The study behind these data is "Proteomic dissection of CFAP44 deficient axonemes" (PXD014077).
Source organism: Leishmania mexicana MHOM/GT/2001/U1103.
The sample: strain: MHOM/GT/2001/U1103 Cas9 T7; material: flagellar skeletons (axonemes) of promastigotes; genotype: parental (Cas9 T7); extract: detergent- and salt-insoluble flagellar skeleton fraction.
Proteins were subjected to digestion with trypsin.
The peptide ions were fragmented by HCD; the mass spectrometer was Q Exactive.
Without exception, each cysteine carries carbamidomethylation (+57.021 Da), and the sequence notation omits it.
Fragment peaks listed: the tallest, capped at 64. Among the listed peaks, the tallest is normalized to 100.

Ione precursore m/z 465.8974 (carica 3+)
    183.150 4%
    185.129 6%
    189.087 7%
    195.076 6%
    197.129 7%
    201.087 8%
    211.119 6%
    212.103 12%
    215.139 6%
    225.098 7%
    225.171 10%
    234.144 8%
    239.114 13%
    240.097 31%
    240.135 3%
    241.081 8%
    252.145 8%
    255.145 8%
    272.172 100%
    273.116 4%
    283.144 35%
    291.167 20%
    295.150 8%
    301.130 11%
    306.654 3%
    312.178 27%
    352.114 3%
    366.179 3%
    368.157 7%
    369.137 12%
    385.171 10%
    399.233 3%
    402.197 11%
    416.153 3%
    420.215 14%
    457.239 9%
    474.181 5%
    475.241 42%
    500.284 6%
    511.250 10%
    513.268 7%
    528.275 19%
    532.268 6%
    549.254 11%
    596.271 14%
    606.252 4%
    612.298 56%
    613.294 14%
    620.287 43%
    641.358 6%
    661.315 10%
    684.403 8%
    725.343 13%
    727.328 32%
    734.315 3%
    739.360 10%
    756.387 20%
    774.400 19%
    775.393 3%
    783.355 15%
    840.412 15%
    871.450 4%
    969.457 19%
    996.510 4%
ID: AVQQEIDHYHR
Estimated probability: 0.99
Modified residues: none | Chemical formula: C60H90N20O19 | Calculated mass: 1394.6691 Da | Precursor error: +0.9 ppm | Bonds covered: 8 of 10 | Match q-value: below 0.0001 | Protein's organism: Leishmania mexicana | Precursor neutral mass: 1394.670 Da | Residues whose order the peaks leave open: A1-V2, H10-R11
Fragment annotation:
312.178 → y2 +HR
475.241 → y3 +Y
612.298 → y4 +H
306.654 → y4^2
727.328 → y5 +D
840.412 → y6 +I
969.457 → y7 +E
549.254 → y8^2 +Q
613.294 → y9^2 +Q
295.150 → y2-NH3
366.179 → internal IDH